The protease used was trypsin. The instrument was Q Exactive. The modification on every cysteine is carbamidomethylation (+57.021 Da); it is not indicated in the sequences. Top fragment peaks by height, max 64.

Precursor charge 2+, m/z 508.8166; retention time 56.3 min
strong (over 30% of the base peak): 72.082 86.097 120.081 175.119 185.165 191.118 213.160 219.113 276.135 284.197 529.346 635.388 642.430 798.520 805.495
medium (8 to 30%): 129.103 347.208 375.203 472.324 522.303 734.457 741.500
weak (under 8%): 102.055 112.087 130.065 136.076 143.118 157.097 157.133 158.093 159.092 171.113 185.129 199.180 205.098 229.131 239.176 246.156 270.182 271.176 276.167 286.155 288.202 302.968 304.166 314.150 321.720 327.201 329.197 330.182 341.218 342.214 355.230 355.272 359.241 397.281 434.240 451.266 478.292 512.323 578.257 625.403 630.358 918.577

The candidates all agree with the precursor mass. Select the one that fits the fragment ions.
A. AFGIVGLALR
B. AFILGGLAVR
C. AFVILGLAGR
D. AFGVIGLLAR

D, that is, AFGVIGLLAR. Matching b and y ions: 9 for A, 3 for B, 3 for C and 12 for D.

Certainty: confident
Fragment assignments: 72.08 is V immonium, 86.10 is L/I immonium, 112.09 is R-NH3 immonium, 120.08 is F immonium, 129.10 is int(GV-CO), 143.12 is int(IG-CO), 157.10 is int(GV), 157.13 is int(LA-CO), 158.09 is y1-NH3, 171.11 is int(IG), 175.12 is y1, 185.13 is int(LA), 185.17 is int(VI-CO), 191.12 is a2, 205.10 is int(FG), 213.16 is int(VI), 219.11 is b2, 229.13 is y2-NH3, 246.16 is y2, 270.18 is int(GVI), 276.14 is b3, 284.20 is int(IGL), 304.17 is int(FGV), 321.72 is y6++, 327.20 is int(GVIG), 342.21 is y3-NH3, 347.21 is a4, 359.24 is y3, 375.20 is b4, 397.28 is int(IGLL), 472.32 is y4, 512.32 is y5-NH3, 529.35 is y5, 625.40 is y6-NH3, 642.43 is y6, 741.50 is y7, 798.52 is y8